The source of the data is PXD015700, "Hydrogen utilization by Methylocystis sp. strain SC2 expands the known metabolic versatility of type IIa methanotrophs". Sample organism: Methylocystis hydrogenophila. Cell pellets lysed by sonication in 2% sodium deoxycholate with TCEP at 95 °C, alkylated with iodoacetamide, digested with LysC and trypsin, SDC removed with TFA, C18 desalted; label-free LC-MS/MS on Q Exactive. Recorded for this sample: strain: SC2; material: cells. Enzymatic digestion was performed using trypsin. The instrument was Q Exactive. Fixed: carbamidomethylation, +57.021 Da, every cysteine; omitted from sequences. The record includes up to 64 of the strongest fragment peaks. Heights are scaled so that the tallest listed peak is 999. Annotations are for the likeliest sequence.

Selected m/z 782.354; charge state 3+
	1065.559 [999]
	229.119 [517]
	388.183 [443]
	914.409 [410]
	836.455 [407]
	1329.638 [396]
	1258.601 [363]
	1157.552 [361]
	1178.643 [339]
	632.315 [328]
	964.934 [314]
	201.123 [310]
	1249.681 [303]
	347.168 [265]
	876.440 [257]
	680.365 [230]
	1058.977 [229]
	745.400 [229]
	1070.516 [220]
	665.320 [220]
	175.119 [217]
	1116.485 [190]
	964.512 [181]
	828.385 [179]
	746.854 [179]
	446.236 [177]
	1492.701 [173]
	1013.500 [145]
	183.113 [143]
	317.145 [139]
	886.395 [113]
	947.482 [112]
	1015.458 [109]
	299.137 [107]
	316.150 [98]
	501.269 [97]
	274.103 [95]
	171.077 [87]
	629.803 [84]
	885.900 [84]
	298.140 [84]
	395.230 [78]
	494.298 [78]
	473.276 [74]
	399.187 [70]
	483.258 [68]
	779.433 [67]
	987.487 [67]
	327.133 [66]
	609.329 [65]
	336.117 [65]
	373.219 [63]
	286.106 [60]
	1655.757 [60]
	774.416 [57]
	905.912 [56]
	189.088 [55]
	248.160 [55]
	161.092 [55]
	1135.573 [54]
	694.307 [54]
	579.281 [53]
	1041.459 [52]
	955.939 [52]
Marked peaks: b2 229.119; y16^2+ 914.409; y12 1329.638; y11 1258.601; y10 1157.552; y5 632.315; y17^2+ 964.934; a2 201.123; y3 347.168; y7 876.440; y19^2+ 1058.977; y6 745.400; y9 1070.516; y12^2+ 665.320; y1 175.119; y20^2+ 1116.485; y14^2+ 828.385; y13^2+ 746.854; y4 446.236; y13 1492.701; y8 1013.500; internal ATSG 317.145; y15^2+ M+1 886.395; y18^2+ 1015.458; internal YY-CO 299.137; b3 316.150; internal TGD 274.103; internal ST-H2O 171.077; y11^2+ 629.803; y15^2+ 885.900; b3-H2O 298.140; b4-H2O 399.187; internal YY 327.133; internal GDY 336.117; y14 1655.757; internal ST 189.088; internal ST-CO 161.092; y10^2+ 579.281
Proposed sequence: IDSTTGDYYATSGHMLWVGDR, 0.99
Modified residues: none; Formula: C102H149N27O35S; Share of listed intensity explained: 63%; Cleavages seen: 19 of 20; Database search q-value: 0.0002; Observed mass: 2344.040 Da; Order not fixed by the main ion series: G19-D20